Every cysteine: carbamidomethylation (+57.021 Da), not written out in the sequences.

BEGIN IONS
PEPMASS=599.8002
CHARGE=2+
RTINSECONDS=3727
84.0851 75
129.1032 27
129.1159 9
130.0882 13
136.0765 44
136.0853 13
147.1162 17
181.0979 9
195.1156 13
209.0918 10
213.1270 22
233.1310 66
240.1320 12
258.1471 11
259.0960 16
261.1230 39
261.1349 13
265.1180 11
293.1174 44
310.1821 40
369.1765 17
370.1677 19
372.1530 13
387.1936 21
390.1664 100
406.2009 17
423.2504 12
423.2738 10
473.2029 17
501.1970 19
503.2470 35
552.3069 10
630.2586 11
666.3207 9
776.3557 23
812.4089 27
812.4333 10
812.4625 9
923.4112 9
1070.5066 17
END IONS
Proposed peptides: {"KEEPYELYK": "secure"}
Cleavages seen: 7 of 8 | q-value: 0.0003 | Taxon: Helicobacter pylori | Measured neutral mass: 1197.586 Da | Residues whose order the peaks leave open: P4-Y5
Annotation:
* 129.1032 = y1-H2O
* 130.0882 = y1-NH3
* 136.0765 = Imm-Y
* 147.1162 = y1
* 240.1320 = b2-H2O
* 258.1471 = b2
* 310.1821 = y2
* 369.1765 = b3-H2O
* 370.1677 = b3-NH3
* 387.1936 = b3
* 390.1664 = int EPY
* 406.2009 = int YEL
* 552.3069 = y4
* 666.3207 = int PYELY
* 776.3557 = b6
* 812.4089 = y6
* 1070.5066 = y8

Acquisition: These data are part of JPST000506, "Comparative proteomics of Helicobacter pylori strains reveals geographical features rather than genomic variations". Sample conditions: organism: Helicobacter pylori. Peptides were generated by digestion with trypsin.